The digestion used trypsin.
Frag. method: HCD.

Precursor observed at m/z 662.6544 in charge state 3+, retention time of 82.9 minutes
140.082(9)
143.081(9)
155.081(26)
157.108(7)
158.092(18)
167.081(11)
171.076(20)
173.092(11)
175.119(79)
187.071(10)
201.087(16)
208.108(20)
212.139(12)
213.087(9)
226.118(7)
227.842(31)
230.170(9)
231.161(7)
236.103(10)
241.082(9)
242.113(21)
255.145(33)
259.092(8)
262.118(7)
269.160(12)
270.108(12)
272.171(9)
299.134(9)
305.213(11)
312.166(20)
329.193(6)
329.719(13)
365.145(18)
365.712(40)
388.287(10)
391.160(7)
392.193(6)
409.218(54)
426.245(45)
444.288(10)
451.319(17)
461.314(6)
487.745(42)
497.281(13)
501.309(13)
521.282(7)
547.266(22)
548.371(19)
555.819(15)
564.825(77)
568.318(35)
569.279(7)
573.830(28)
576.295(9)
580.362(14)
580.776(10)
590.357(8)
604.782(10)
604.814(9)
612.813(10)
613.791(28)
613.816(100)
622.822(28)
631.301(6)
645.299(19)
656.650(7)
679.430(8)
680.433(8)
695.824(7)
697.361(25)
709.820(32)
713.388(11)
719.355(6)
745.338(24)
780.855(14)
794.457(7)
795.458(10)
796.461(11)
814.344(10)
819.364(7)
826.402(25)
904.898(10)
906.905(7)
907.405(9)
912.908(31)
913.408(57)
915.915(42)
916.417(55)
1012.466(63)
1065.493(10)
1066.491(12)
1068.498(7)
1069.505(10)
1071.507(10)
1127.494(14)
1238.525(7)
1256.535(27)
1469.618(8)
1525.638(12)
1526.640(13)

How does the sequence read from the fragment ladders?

A neutral mass of 1984.941 Da follows from the precursor at m/z 662.6544 with charge 3+.

y series (read from the C-terminus; start 19.018, water plus a proton):
y1 175.119: +156.101 = R
y2 272.171: +97.052 = P
y3 329.193: +57.022 = G
y4 426.245: +97.052 = P
y5 497.281: +71.036 = A
y6 568.318: +71.037 = A
y7 697.361: +129.043 = E
y8 826.402: +129.041 = E
y(n) 1012.466: +186.064 = possibly W, or A + D, or E + G (order not shown)
y(n) 1127.494: +115.028 = D
y(n) 1256.535: +129.041 = E
y(n) 1525.638: +269.103 = unidentified residues
Last y ion to MH+: 460.31 = R with the terminal +304.21

Putting the steps together: (tmtpro)-R[269.103]ED[186.064]EEAAPGPR. This is not a full sequence.

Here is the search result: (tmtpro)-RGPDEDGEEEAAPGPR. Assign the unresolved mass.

The gap of 269.103 is GPD, calculated 269.101.
The gap of 186.064 is GE, calculated 186.064.
Whole peptide: calculated 1984.941 Da, measured 1984.941.

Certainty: 99%
Ion assignments: y1+ 175.119 | y2+ 272.171 | y3+ 329.193 | y4+ 426.245 | y5+ 497.281 | y6+ 568.318 | y7+ 697.361 | y8+ 826.402 | y10+ 1012.466 | y11+ 1127.494 | y12+ 1256.535 | y15+ 1525.638 | b1+ 461.314 | b1++ 231.161 | b4++ 365.712 | b6++ 487.745 | b8++ 580.776 | b9++ 645.299 | b10++ 709.820 | b11++ 745.338 | b12++ 780.855 | y1-H2O+ 157.108 | y1-NH3+ 158.092 | y2-NH3+ 255.145 | y3-NH3+ 312.166 | y4-NH3+ 409.218 | y12-H2O+ 1238.525 | b2-NH3+ 501.309 | b4-NH3+ 713.388 | precursor-H2O+++ 656.650 | internal APG 226.118 | internal GPD 270.108 | cleaved tag 305.213 | y15+ M+1 1526.640